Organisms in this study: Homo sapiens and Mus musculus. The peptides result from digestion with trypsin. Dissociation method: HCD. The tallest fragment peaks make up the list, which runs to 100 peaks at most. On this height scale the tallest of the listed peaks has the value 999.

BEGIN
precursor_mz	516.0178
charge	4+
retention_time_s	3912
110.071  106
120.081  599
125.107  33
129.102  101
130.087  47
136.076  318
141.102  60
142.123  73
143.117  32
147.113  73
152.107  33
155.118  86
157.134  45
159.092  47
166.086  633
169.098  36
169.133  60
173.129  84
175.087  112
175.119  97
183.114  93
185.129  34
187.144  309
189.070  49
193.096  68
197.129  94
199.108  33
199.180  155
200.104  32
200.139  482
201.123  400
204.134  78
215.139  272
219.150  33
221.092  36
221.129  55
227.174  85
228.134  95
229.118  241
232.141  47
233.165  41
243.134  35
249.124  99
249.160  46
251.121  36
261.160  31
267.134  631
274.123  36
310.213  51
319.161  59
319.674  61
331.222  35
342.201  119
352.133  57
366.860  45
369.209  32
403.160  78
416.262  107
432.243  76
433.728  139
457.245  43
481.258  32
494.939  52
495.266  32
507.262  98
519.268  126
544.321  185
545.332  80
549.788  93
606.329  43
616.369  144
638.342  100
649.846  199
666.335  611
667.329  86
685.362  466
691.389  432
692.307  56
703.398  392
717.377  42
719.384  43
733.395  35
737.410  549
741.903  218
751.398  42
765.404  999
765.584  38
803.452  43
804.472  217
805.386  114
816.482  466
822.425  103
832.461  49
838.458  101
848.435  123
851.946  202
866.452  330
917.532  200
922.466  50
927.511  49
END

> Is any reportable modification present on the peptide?
The answer is no.

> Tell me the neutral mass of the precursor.
By the relation M = (m/z − 1.00728) × 4, M is 2060.042 Da.

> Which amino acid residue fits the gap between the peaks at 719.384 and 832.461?
A gap of 113.077 fits leucine or isoleucine (L/I), residue mass 113.084.

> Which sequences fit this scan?
NIMGYIASLHELASTERR
Posterior probability: 0.99

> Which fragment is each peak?
200.139 a2 | 685.362 y12++ | 136.076 Imm-Y | 741.903 y13++ | 851.946 y15++ | 649.846 y11++ | 110.071 Imm-H | 175.119 y1 | 228.134 b2 | 549.788 y9++ | 494.939 y13+++ | 832.461 y7 | 366.860 y9+++ | 457.245 y12+++ | 606.329 y10++ | 719.384 y6 | 733.395 y13-NH3++ | 331.222 y2 | 481.258 y8++